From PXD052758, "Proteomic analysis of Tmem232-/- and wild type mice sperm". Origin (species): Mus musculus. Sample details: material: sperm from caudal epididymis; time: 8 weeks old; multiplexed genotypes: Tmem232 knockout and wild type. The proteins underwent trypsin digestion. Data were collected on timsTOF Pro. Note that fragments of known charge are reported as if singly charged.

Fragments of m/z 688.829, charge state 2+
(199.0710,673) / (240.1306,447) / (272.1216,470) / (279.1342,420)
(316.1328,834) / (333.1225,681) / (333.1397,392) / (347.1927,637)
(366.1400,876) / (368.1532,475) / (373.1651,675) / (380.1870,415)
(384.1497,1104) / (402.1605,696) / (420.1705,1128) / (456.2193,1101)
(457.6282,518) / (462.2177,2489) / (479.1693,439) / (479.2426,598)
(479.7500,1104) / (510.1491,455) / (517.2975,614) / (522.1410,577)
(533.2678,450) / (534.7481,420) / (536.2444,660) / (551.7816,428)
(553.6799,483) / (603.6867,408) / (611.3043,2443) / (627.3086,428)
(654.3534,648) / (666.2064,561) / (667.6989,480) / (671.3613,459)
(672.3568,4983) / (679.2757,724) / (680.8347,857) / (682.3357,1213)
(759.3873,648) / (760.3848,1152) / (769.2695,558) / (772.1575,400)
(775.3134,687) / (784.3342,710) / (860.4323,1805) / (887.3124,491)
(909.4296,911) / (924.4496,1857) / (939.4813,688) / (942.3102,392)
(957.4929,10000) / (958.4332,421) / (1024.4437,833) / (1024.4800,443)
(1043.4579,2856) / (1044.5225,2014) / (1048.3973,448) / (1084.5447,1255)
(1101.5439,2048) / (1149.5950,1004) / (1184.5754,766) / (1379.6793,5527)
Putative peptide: SSTGSPTSPIN[Deamidated]AEK (98%)
Modified residues: deamidation on N11
Matched intensity: 46%
Backbone bonds with an ion: 8 of 13
Peaks accounted for:
(199.0710,673) [unassigned] / (240.1306,447) [unassigned] / (272.1216,470) [unassigned] / (279.1342,420) [unassigned]
(316.1328,834) [unassigned] / (333.1225,681) [unassigned] / (333.1397,392) [b4] / (347.1927,637) [y3]
(366.1400,876) [unassigned] / (368.1532,475) [unassigned] / (373.1651,675) [unassigned] / (380.1870,415) [unassigned]
(384.1497,1104) [unassigned] / (402.1605,696) [b5-18] / (420.1705,1128) [b5] / (456.2193,1101) [unassigned]
(457.6282,518) [unassigned] / (462.2177,2489) [y4] / (479.1693,439) [unassigned] / (479.2426,598) [y9^2]
(479.7500,1104) [unassigned] / (510.1491,455) [unassigned] / (517.2975,614) [unassigned] / (522.1410,577) [unassigned]
(533.2678,450) [unassigned] / (534.7481,420) [unassigned] / (536.2444,660) [unassigned] / (551.7816,428) [unassigned]
(553.6799,483) [unassigned] / (603.6867,408) [unassigned] / (611.3043,2443) [int PTSPIN[Deamidated]] / (627.3086,428) [unassigned]
(654.3534,648) [y6-18] / (666.2064,561) [unassigned] / (667.6989,480) [unassigned] / (671.3613,459) [unassigned]
(672.3568,4983) [y6] / (679.2757,724) [unassigned] / (680.8347,857) [unassigned] / (682.3357,1213) [unassigned]
(759.3873,648) [y7] / (760.3848,1152) [unassigned] / (769.2695,558) [unassigned] / (772.1575,400) [unassigned]
(775.3134,687) [unassigned] / (784.3342,710) [b9-18] / (860.4323,1805) [y8] / (887.3124,491) [unassigned]
(909.4296,911) [unassigned] / (924.4496,1857) [unassigned] / (939.4813,688) [y9-18] / (942.3102,392) [unassigned]
(957.4929,10000) [y9] / (958.4332,421) [unassigned] / (1024.4437,833) [unassigned] / (1024.4800,443) [unassigned]
(1043.4579,2856) [unassigned] / (1044.5225,2014) [y10] / (1048.3973,448) [unassigned] / (1084.5447,1255) [unassigned]
(1101.5439,2048) [y11] / (1149.5950,1004) [unassigned] / (1184.5754,766) [y12-18] / (1379.6793,5527) [unassigned]